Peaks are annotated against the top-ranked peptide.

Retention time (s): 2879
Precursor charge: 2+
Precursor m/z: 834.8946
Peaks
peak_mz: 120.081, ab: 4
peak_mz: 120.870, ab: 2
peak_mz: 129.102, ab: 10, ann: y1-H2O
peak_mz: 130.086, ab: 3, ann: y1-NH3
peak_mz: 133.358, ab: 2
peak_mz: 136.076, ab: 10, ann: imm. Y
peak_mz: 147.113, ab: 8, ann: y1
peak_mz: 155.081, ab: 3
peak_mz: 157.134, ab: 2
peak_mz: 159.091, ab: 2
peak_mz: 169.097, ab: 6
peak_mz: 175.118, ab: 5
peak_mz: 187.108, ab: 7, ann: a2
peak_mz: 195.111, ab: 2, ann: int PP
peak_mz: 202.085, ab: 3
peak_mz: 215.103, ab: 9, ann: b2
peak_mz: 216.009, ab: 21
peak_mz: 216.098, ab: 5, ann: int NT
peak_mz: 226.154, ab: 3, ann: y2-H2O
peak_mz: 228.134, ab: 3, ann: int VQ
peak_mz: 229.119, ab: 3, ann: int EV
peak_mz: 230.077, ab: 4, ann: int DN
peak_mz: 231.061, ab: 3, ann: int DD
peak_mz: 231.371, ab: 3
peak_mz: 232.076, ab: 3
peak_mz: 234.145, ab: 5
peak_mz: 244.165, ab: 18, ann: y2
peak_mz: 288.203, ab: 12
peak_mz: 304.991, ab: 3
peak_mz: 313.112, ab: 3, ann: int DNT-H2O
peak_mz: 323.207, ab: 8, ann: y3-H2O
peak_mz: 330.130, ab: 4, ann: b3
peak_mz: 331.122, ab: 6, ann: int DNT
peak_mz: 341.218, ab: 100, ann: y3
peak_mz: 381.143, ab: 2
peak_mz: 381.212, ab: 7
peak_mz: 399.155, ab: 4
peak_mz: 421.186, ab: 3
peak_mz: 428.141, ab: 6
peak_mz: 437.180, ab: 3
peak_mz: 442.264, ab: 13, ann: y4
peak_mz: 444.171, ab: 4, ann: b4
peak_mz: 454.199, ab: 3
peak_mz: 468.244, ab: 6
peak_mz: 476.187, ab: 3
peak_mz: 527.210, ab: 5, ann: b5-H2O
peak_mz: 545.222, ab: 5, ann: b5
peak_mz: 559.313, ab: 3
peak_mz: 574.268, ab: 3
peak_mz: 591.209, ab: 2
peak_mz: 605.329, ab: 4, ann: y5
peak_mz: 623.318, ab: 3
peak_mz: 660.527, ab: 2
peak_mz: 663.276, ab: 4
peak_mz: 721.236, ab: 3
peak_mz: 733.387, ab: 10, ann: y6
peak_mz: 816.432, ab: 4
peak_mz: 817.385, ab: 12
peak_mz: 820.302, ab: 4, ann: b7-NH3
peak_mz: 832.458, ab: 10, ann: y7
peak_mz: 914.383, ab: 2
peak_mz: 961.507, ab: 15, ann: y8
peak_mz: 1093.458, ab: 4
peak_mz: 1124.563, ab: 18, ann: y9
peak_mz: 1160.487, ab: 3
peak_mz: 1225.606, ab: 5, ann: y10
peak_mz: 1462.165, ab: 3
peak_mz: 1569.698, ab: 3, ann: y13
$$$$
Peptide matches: {"VDDNTYEVQYTPPK": "99%"}
PTMs: none | Error: +4.1 ppm | Bonds covered: 13 of 13 | Measured neutral mass: 1667.775 Da | Order not fixed by the main ion series: none

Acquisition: The protein sample was treated with trypsin for digestion. Precursors were fragmented using HCD; instrument: Q Exactive HF-X.